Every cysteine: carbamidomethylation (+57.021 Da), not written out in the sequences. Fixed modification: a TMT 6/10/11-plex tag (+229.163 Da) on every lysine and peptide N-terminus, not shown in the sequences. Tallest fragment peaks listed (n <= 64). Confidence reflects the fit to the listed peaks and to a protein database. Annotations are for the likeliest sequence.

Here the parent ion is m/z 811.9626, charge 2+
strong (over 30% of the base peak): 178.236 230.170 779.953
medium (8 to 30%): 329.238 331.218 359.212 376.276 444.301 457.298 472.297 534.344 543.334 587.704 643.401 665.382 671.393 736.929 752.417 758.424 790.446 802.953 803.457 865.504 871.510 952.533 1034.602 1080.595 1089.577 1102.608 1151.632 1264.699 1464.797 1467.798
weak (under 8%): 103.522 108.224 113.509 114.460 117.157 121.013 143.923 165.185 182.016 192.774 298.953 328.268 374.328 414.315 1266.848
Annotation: 376.276 = y1; 534.344 = y3; 665.382 = y4; 752.417 = y5; 865.504 = y6; 952.533 = y7; 1080.595 = y8; 1151.632 = y9; 359.212 = b1; 472.297 = b2; 543.334 = b3; 671.393 = b4; 758.424 = b5; 871.510 = b6; 1089.577 = b8; 331.218 = a1; 444.301 = a2; 643.401 = a4; 802.953 = p-H2O++; 803.457 = p-NH3++; 230.170 = intact tag
Likeliest peptide: ELAQSLSMGTK, probability 99%
Modified residues: only the fixed ones
Calculated monoisotopic mass: 1621.9115 Da
Intensity explained: 53%
Cleavages seen: 9 of 10
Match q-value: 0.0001
Source protein: Saccharopine dehydrogenase (NAD(+), L-glutamate-forming) (AASS, A0ABI7W0N0)
Residues: 543-553
Protein's organism: Felis catus

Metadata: Sample organism: Felis catus. The sample: material: kidney medulla. Digestion protease: trypsin. The instrument used was Orbitrap Fusion Lumos.